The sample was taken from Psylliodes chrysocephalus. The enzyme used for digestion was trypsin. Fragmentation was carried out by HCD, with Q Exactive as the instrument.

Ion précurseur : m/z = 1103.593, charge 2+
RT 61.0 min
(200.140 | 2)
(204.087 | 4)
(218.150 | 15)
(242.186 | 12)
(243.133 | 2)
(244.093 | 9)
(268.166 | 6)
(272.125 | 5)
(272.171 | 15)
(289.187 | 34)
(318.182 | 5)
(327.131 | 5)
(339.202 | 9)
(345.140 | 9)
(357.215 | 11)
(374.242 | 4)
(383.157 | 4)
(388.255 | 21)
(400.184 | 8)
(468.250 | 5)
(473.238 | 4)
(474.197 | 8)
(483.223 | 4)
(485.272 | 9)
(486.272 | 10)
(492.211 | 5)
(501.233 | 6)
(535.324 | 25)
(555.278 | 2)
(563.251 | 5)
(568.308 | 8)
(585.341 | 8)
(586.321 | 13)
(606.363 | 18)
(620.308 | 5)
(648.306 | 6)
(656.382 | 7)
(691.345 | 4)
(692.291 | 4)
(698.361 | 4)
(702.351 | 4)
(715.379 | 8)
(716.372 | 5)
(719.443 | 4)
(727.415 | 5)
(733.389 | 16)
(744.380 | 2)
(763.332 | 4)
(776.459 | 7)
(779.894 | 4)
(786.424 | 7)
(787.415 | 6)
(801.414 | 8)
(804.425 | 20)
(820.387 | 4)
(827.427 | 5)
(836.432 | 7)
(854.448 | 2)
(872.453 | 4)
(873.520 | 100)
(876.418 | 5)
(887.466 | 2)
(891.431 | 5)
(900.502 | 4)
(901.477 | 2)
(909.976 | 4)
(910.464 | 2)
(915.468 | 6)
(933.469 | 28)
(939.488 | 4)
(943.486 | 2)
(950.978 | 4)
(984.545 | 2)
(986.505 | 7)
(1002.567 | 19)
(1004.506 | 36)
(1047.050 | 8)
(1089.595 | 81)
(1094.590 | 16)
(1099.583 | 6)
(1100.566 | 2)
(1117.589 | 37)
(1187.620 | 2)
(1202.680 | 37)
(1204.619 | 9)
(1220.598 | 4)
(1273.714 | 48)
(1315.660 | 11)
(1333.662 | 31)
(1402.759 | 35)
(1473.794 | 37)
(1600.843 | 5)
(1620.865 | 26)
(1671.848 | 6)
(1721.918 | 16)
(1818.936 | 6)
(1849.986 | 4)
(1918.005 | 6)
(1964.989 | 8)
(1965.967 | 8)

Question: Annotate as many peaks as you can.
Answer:
y(9)	873.52
y(11)	1089.60
y(13)	1273.71
b(10)	1117.59
y(15)	1473.79
y(12)	1202.68
b(9)	1004.51
y(14)	1402.76
y(3)	289.19
b(12)	1333.66
b(8)	933.47
y(16)	1620.87
y(5)	535.32
y(4)	388.26
b(7)	804.43
y(10)	1002.57
y(6)	606.36
b(6)	733.39
y(17)	1721.92
prec-H2O 2+	1094.59
y(2)	218.15
b(5)	586.32
b(2)	242.19
b(12)-H2O	1315.66
b(3)	357.22
int PGLAF	486.27
b(11)	1204.62
b(4)	485.27
int DQT	345.14
int DQ	244.09
b(3)-H2O	339.20
b(6)-H2O	715.38
y(19)	1964.99
int PGLAFV	585.34
b(5)-H2O	568.31
y(20) 2+	1047.05
b(7)-H2O	786.42
y(8)	776.46
b(9)-H2O	986.51
b(16) 2+	836.43
b(8)-H2O	915.47
int PGL	268.17
b(16)	1671.85
b(17)	1818.94
b(10)-H2O	1099.58
b(18)	1918.01
int DQTF	492.21
b(16)-H2O 2+	827.43
int AEA	272.13
int AFV	318.18
b(4)-NH3	468.25
int DQT-H2O	327.13
b(17) 2+	909.98
b(18)-NH3 2+	950.98
int KDQT	473.24
y(7)	719.44
y(18)	1849.99
y(2)-H2O	200.14
b(14) 2+	744.38
y(10)-H2O	984.55
b(10)-NH3	1100.57

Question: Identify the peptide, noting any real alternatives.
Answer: IKDQTFAEAISEPGLAFVAAK
ID confidence: confident